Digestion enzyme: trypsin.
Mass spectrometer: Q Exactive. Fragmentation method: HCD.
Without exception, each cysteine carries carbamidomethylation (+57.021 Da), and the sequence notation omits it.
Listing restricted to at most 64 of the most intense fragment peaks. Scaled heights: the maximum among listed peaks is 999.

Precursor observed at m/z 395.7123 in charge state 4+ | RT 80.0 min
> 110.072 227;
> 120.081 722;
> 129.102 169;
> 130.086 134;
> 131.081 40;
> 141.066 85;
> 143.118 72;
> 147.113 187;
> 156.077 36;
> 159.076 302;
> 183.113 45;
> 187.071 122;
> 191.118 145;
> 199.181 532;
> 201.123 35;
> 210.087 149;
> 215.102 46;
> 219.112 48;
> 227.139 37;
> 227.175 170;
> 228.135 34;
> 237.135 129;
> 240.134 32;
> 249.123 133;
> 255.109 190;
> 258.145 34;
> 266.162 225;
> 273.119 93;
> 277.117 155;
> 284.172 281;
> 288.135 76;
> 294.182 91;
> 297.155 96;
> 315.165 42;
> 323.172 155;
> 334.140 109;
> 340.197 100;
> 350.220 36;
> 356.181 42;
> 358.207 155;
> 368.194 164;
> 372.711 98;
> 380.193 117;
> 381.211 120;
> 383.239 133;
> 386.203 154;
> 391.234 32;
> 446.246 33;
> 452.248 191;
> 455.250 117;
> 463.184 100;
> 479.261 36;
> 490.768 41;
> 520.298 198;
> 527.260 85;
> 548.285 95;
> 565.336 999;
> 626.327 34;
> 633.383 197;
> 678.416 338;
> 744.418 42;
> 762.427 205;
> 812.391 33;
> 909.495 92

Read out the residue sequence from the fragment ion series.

The precursor has m/z 395.7123 and charge 4+, which gives a neutral mass of 1578.820 Da.

y ladder, read from the C-terminal end, beginning with water plus a proton (19.018):
y1 147.113: +128.095 = K
y2 284.172: +137.059 = H
y3 383.239: +99.067 = V
y4 520.298: +137.059 = H
y5 633.383: +113.085 = L/I
y6 762.427: +129.044 = E
y7 909.495: +147.068 = F
How far from the last y ion to MH+? 670.33 = a stretch that the mass alone does not identify

b ladder, read from the N-terminal end, beginning with a proton (1.007):
b(n) 228.135: +227.128 = a gap consistent with A + R, or L/I + N, or Q + V
b(n) 315.165: +87.030 = S
b(n) 386.203: +71.038 = A

b 386.203 plus y 909.495 differs from the neutral mass plus two protons by 285.14 = a gap consistent with E + R, or V + W

That gives [gap 227.128]SA[gap 285.14]FELHVHK; these steps do not settle the rest. Leu and Ile weigh the same, so both are written L.

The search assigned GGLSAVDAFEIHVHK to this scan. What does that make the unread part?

227.128: GGL, 227.127 by calculation
285.14: VDA, 285.132 by calculation
Its calculated mass is 1578.815 Da, and the precursor gives 1578.820.

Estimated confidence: 99%
Fragment annotation: 147.113 y1, 284.172 y2, 383.239 y3, 520.298 y4, 633.383 y5, 762.427 y6, 909.495 y7, 455.250 y7^2, 490.768 y8^2, 548.285 y9^2, 228.135 b3, 315.165 b4, 386.203 b5, 129.102 y1-18, 130.086 y1-17, 266.162 y2-18, 744.418 y6-18, 372.711 y6-18^2, 446.246 y7-18^2, 297.155 b4-18, 368.194 b5-18, 358.207 a5, 240.134 internal-GLS-18, 258.145 internal-GLS, 334.140 internal-DAF, 350.220 internal-IHV, 380.193 internal-EIH, 463.184 internal-DAFE, 479.261 internal-EIHV, 527.260 internal-FEIH, 110.072 imm H, 120.081 imm F